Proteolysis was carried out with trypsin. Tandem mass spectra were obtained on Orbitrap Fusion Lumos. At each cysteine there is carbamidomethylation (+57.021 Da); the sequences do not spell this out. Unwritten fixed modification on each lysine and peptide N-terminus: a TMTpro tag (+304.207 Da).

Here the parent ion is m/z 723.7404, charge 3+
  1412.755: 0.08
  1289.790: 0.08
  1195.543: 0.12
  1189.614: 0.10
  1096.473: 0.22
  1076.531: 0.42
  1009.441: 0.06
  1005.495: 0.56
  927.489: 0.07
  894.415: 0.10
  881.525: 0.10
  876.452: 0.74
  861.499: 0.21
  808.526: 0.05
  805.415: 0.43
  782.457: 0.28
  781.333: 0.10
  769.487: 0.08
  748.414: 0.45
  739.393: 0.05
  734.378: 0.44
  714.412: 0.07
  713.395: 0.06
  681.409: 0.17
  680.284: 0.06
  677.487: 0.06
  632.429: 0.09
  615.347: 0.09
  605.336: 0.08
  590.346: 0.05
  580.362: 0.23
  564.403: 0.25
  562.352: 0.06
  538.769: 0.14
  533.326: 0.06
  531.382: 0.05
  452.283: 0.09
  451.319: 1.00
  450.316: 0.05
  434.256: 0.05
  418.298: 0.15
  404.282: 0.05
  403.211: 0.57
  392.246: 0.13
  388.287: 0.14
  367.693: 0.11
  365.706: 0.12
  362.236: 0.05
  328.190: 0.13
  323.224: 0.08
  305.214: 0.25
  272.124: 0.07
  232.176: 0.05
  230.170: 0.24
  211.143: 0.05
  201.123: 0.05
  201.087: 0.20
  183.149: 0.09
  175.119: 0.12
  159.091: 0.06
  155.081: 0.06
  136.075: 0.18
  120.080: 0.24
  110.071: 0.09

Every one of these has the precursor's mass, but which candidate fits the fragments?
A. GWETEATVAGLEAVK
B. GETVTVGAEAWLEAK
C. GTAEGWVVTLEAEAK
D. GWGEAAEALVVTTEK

It's D: GWGEAAEALVVTTEK.

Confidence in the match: almost certain
Marked peaks:
imm. W	159.09
int. EA	201.09
int. VT	201.12
int. EAA	272.12
cleaved tag	305.21
b1	362.24
y1	451.32
y2-H2O	562.35
y2	580.36
b3	605.34
y3	681.41
b4	734.38
y4	782.46
b5	805.42
b6	876.45
y5	881.53
b7	1005.50
b8	1076.53
b9	1189.61